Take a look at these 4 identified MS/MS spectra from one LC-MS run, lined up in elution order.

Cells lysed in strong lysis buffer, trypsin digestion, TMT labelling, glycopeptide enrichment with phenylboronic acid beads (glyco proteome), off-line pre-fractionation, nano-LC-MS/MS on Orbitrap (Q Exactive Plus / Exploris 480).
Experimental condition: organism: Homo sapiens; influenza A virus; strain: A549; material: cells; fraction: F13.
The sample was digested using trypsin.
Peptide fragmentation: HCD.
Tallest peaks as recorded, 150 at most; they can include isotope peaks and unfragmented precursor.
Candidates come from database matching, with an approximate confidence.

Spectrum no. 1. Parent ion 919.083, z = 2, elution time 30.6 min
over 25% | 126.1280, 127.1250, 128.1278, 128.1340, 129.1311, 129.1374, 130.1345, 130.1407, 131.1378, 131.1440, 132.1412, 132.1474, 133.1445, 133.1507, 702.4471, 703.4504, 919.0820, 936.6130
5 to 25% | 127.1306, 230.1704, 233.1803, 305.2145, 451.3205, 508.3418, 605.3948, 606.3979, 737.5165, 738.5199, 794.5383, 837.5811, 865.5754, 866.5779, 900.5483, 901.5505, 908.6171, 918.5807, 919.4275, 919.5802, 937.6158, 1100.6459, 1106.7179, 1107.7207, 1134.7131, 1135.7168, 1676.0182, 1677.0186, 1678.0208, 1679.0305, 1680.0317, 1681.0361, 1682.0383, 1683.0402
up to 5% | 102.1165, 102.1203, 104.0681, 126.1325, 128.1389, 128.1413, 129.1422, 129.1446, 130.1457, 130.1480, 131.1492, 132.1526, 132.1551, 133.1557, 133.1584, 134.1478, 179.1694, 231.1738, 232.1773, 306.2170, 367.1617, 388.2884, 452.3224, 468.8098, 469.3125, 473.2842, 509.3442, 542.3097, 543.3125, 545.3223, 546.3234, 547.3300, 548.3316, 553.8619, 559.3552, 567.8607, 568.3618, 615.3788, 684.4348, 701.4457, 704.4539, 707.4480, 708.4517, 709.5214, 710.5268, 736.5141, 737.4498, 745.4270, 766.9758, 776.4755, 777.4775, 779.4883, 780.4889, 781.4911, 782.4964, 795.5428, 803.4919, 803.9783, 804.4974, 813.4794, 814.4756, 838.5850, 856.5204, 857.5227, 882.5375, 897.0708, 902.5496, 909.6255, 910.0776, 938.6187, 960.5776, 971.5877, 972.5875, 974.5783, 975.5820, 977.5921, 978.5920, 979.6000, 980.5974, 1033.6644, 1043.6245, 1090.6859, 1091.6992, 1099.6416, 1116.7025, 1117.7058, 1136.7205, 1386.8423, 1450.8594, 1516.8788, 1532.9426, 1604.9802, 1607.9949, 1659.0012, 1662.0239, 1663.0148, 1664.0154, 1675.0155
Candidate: [+304.2071]-K[+304.2071]GAAPTPPGK[+304.2071] as its M+1 isotope [99%]
Fragment ions: reporter ion = 126.1280, reporter ion = 126.1325, reporter ion = 127.1250, reporter ion = 127.1306, reporter ion = 128.1278, reporter ion = 128.1340, reporter ion = 128.1389, reporter ion = 128.1413, reporter ion = 129.1311, reporter ion = 129.1374, reporter ion = 129.1422, reporter ion = 129.1446, reporter ion = 130.1345, reporter ion = 130.1407, reporter ion = 130.1457, reporter ion = 130.1480, reporter ion = 131.1378, reporter ion = 131.1440, reporter ion = 131.1492, reporter ion = 132.1412, reporter ion = 132.1474, reporter ion = 132.1526, reporter ion = 133.1445, reporter ion = 133.1507, reporter ion = 133.1557, reporter ion = 134.1478, cleaved tag = 305.2145, cleaved tag isotope = 306.2170, y1 = 451.3205, y1 isotope = 452.3224, y2 = 508.3418, y2 isotope = 509.3442, b6^2 = 567.8607, b6^2 isotope = 568.3618, y3 = 605.3948, y3 isotope = 606.3979, y4-H2O = 684.4348, y4 = 702.4471, y4 isotope = 703.4504, y4 2nd isotope = 704.4539, a1 = 709.5214, a1 isotope = 710.5268, b1 = 737.5165, b1 isotope = 738.5199, b2 = 794.5383, b2 isotope = 795.5428, y5 = 803.4919, y5 isotope = 804.4974, a3 = 837.5811, a3 isotope = 838.5850, b3 = 865.5754, b3 isotope = 866.5779, y6-H2O = 882.5375, y6 = 900.5483, y6 isotope = 901.5505, y6 2nd isotope = 902.5496, a4 = 908.6171, a4 isotope = 909.6255, p^2 = 918.5807, p^2 isotope = 919.0820, p^2 2nd isotope = 919.5802, b4 = 936.6130, b4 isotope = 937.6158, b4 2nd isotope = 938.6187, y7 = 971.5877, y7 isotope = 972.5875, b5 = 1033.6644, y9 = 1099.6416, y9 isotope = 1100.6459, a6 = 1106.7179, a6 isotope = 1107.7207, b6-H2O = 1116.7025, b6-H2O isotope = 1117.7058, b6 = 1134.7131, b6 isotope = 1135.7168, b6 2nd isotope = 1136.7205

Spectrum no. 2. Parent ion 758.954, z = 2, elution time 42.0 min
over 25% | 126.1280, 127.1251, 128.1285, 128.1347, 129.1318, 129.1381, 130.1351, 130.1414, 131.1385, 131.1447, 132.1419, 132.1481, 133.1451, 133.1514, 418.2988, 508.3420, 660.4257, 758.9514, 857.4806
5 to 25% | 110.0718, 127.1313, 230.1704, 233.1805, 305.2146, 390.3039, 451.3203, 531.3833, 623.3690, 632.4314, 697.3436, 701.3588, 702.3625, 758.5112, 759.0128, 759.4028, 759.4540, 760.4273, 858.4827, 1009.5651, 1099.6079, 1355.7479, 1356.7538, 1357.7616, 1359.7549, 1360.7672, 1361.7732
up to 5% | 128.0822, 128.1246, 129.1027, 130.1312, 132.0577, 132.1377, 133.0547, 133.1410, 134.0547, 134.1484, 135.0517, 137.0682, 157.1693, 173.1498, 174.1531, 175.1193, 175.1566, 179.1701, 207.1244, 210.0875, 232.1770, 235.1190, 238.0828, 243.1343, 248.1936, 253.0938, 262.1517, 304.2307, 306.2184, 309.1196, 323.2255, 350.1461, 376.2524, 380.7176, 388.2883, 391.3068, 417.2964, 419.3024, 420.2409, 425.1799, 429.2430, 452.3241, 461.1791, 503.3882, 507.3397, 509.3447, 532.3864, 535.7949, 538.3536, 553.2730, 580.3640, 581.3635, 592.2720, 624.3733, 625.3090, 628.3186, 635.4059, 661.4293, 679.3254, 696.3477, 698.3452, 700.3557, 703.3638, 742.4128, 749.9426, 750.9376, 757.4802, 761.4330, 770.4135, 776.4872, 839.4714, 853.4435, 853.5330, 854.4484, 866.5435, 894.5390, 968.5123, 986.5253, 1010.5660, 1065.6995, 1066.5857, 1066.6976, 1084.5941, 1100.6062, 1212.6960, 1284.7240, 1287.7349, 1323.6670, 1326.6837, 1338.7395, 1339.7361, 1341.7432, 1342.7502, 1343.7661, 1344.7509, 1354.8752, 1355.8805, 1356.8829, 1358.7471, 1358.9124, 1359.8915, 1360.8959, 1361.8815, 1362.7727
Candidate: [+304.2071]-ILEPHN[+0.9840]GK[+304.2071] [99%]
Fragment ions: imm. H = 110.0718, reporter ion = 126.1280, reporter ion = 127.1251, reporter ion = 127.1313, reporter ion = 128.1246, reporter ion = 128.1285, reporter ion = 128.1347, reporter ion = 129.1318, reporter ion = 129.1381, reporter ion = 130.1312, reporter ion = 130.1351, reporter ion = 130.1414, reporter ion = 131.1385, reporter ion = 131.1447, reporter ion = 132.1377, reporter ion = 132.1419, reporter ion = 132.1481, reporter ion = 133.1410, reporter ion = 133.1451, reporter ion = 133.1514, reporter ion = 134.1484, int PH-CO = 207.1244, int PH = 235.1190, int LE = 243.1343, int HN[+0.9840] = 253.0938, cleaved tag = 305.2146, cleaved tag isotope = 306.2184, int PHN[+0.9840] = 350.1461, y4^2 = 380.7176, a1 = 390.3039, a1 isotope = 391.3068, b1 = 418.2988, b1 isotope = 419.3024, y5^2 = 429.2430, y1 = 451.3203, y1 isotope = 452.3241, a2 = 503.3882, y2 = 508.3420, y2 isotope = 509.3447, b2 = 531.3833, b2 isotope = 532.3864, y3 = 623.3690, y3 isotope = 624.3733, a3 = 632.4314, b3 = 660.4257, b3 isotope = 661.4293, y4-H2O = 742.4128, p-H2O^2 = 749.9426, p^2 = 758.9514, p^2 isotope = 759.4540, y5 = 857.4806, y5 isotope = 858.4827, a5 = 866.5435, b5 = 894.5390, y6-H2O = 968.5123, y6 = 986.5253, b6 = 1009.5651, b6 isotope = 1010.5660, b7 = 1066.5857, y7 = 1099.6079, y7 isotope = 1100.6062

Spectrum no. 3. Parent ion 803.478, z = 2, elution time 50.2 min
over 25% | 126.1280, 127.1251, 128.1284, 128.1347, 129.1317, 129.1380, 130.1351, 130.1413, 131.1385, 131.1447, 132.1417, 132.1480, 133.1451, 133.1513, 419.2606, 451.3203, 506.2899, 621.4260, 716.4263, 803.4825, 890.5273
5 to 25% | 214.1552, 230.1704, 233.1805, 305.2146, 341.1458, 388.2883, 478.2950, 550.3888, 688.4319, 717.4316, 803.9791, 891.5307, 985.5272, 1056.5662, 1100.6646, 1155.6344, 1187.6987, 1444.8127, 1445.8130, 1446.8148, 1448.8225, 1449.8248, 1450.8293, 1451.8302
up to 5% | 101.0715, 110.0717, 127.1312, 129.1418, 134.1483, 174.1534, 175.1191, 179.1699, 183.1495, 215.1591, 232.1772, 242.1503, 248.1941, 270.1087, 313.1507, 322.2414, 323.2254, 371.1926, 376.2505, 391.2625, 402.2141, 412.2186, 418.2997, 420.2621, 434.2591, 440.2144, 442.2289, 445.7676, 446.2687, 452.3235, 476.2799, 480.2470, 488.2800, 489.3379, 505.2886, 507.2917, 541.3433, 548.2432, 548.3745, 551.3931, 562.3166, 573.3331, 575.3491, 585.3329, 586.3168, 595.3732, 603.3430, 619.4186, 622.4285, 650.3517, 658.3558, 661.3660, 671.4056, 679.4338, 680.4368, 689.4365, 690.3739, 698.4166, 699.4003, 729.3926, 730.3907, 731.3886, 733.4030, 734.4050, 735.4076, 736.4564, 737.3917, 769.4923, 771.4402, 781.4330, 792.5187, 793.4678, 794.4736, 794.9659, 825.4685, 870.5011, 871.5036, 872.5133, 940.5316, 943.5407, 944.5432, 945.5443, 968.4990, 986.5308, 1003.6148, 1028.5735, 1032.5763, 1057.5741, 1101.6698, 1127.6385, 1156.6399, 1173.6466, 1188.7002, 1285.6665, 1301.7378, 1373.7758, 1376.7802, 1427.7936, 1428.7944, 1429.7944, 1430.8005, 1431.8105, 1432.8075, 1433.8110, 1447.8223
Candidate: [+304.2071]-NSPLPGDAVK[+304.2071] [99%]
Fragment ions: reporter ion = 126.1280, reporter ion = 127.1251, reporter ion = 127.1312, reporter ion = 128.1284, reporter ion = 128.1347, reporter ion = 129.1317, reporter ion = 129.1380, reporter ion = 129.1418, reporter ion = 130.1351, reporter ion = 130.1413, reporter ion = 131.1385, reporter ion = 131.1447, reporter ion = 132.1417, reporter ion = 132.1480, reporter ion = 133.1451, reporter ion = 133.1513, reporter ion = 134.1483, int PGD = 270.1087, cleaved tag = 305.2146, int PGDA = 341.1458, a1 = 391.2625, b1 = 419.2606, b1 isotope = 420.2621, int PGDAV = 440.2144, y6^2 = 445.7676, y6^2 isotope = 446.2687, y1 = 451.3203, y1 isotope = 452.3235, a2 = 478.2950, int PLPGD = 480.2470, b2-H2O = 488.2800, b2 = 506.2899, b2 isotope = 507.2917, y2 = 550.3888, y2 isotope = 551.3931, a3 = 575.3491, b3-H2O = 585.3329, b3-NH3 = 586.3168, b3 = 603.3430, y3 = 621.4260, y3 isotope = 622.4285, a4 = 688.4319, a4 isotope = 689.4365, b4-H2O = 698.4166, b4-NH3 = 699.4003, b4 = 716.4263, b4 isotope = 717.4316, y4 = 736.4564, y5 = 793.4678, p-H2O^2 = 794.4736, p-NH3^2 = 794.9659, p^2 = 803.4825, p^2 isotope = 803.9791, b6 = 870.5011, b6 isotope = 871.5036, y6-H2O = 872.5133, y6 = 890.5273, y6 isotope = 891.5307, b7-NH3 = 968.4990, b7 = 985.5272, b7 isotope = 986.5308, y7 = 1003.6148, a8 = 1028.5735, b8 = 1056.5662, b8 isotope = 1057.5741, y8 = 1100.6646, y8 isotope = 1101.6698, a9 = 1127.6385, b9 = 1155.6344, b9 isotope = 1156.6399, y9 = 1187.6987, y9 isotope = 1188.7002

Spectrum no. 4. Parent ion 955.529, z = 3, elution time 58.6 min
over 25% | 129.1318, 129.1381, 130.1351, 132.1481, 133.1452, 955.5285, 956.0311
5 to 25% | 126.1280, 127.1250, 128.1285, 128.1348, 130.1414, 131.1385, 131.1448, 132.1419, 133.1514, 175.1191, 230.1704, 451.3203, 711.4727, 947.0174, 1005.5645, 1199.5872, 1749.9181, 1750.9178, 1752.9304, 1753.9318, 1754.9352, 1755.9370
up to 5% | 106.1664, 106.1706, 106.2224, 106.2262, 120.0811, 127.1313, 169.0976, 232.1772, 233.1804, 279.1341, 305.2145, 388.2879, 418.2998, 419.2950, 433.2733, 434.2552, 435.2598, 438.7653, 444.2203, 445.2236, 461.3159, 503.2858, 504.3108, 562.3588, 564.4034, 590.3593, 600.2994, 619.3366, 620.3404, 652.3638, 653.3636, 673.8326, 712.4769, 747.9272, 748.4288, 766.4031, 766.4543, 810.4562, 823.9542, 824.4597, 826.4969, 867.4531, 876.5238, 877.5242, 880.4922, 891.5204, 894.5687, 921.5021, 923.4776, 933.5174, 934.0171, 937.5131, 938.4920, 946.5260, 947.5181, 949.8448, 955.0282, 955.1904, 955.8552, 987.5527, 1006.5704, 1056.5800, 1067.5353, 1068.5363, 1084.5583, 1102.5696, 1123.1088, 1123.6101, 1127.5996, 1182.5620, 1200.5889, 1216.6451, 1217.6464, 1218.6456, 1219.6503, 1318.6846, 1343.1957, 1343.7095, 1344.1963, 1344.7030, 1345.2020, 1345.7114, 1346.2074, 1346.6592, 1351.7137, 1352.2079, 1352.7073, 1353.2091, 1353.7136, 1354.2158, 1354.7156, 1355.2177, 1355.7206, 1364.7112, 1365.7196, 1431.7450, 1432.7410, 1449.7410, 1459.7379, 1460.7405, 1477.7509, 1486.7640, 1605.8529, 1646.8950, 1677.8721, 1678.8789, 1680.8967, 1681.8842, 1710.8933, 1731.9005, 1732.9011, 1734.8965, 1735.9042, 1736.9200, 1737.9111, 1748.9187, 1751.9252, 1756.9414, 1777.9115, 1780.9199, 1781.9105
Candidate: [+304.2071]-QADFTAEK[+304.2071]FPDEK[+304.2071]PGDR as its M+1 isotope [90%]
Fragment ions: imm. F = 120.0811, reporter ion = 126.1280, reporter ion = 127.1250, reporter ion = 127.1313, reporter ion = 128.1285, reporter ion = 128.1348, reporter ion = 129.1318, reporter ion = 129.1381, reporter ion = 130.1351, reporter ion = 130.1414, reporter ion = 131.1385, reporter ion = 131.1448, reporter ion = 132.1419, reporter ion = 132.1481, reporter ion = 133.1452, reporter ion = 133.1514, y1 = 175.1191, cleaved tag = 305.2145, b1 = 433.2733, y5^2 = 438.7653, y4 = 444.2203, y4 isotope = 445.2236, y6^2 = 503.2858, b2 = 504.3108, b3 = 619.3366, b3 isotope = 620.3404, b4 = 766.4031, b9^2 = 823.9542, b9^2 isotope = 824.4597, b5 = 867.4531, y5 = 876.5238, y5 isotope = 877.5242, b6 = 938.4920, p^3 = 955.1904, p^3 isotope = 955.5285, p^3 2nd isotope = 955.8552, y6-H2O = 987.5527, y6 = 1005.5645, y6 isotope = 1006.5704, b7 = 1067.5353, b7 isotope = 1068.5363, y14^2 = 1123.1088, y14^2 isotope = 1123.6101, y8 = 1217.6464, y8 isotope = 1218.6456, y8 2nd isotope = 1219.6503, y9 = 1364.7112, y9 isotope = 1365.7196, b9 = 1646.8950